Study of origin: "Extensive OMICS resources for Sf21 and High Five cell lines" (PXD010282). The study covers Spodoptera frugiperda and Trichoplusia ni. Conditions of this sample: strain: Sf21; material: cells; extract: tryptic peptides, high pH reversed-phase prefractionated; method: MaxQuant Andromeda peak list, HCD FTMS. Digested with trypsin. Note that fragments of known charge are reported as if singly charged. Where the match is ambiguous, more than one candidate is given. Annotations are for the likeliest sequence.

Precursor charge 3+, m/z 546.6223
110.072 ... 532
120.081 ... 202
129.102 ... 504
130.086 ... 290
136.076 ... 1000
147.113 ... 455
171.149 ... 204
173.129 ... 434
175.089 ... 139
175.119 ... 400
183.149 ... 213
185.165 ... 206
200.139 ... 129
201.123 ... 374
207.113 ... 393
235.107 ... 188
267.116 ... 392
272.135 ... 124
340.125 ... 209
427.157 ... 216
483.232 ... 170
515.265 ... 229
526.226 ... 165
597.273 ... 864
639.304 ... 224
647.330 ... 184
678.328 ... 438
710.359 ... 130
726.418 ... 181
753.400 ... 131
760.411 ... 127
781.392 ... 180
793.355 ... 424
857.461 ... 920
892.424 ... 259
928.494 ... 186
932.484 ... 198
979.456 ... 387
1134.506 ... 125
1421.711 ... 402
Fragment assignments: {"175.12": "y1+ +R", "647.33": "y5+", "760.41": "y6+ +L", "857.46": "y7+ +P", "928.49": "y8+ +A", "272.14": "b2+ +RD", "483.23": "b4+ +PN", "597.27": "b5+ +N", "710.36": "b6+ +L", "781.39": "b7+ +A", "753.40": "a7+", "110.07": "imm H", "136.08": "imm Y"}
Call: RDPNNLAPLATHYR
Match probability: 99%
Lower-ranked matches: none
Matched intensity: 39%
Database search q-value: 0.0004